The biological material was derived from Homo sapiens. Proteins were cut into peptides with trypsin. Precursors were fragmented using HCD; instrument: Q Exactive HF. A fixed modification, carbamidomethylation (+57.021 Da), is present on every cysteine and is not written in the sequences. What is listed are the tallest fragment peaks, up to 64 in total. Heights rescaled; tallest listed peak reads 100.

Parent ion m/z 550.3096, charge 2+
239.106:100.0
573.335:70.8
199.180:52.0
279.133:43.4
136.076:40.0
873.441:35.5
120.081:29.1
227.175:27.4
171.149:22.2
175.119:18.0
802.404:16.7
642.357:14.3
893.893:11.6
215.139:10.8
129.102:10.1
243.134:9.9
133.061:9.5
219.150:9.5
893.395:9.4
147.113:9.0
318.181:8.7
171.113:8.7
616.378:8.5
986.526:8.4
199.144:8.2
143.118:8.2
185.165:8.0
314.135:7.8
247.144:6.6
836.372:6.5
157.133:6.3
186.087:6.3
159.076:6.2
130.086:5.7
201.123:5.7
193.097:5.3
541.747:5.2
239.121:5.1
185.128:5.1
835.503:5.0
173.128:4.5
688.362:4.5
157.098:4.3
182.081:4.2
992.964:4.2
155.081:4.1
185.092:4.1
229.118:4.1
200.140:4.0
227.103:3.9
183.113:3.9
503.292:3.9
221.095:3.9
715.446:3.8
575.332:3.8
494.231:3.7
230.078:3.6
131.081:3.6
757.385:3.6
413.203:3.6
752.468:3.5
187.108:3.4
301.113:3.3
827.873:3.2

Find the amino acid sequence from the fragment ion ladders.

Precursor record: m/z 550.3096 | charge 2+ | neutral mass 1098.605 Da.

y ions read from the C-terminal end; the starting point is water plus a proton (19.018):
y1 175.119: +156.101 = R
y ion 573.335: +398.216 = residues left unassigned
y ion 688.362: +115.027 = D
y ion 802.404: +114.042 = N
y ion 873.441: +71.037 = A
y ion 986.526: +113.085 = L/I
Remaining mass between the last y ion and MH+: 113.09 = L/I

So far the sequence reads LLAND(398.216 Da)R, with masses in place of the unread parts. Mass does not tell L from I, so L stands for either.

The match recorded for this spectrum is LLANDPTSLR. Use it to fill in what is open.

The gap of 398.216 is PTSL, calculated 398.217.
Its calculated mass is 1098.603 Da, and the precursor gives 1098.605.

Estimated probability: 99%
Annotation: 175.119 = y1; 573.335 = y5; 688.362 = y6; 802.404 = y7; 873.441 = y8; 986.526 = y9; 227.175 = b2; 199.180 = a2; 301.113 = internal AND; 314.135 = internal DPT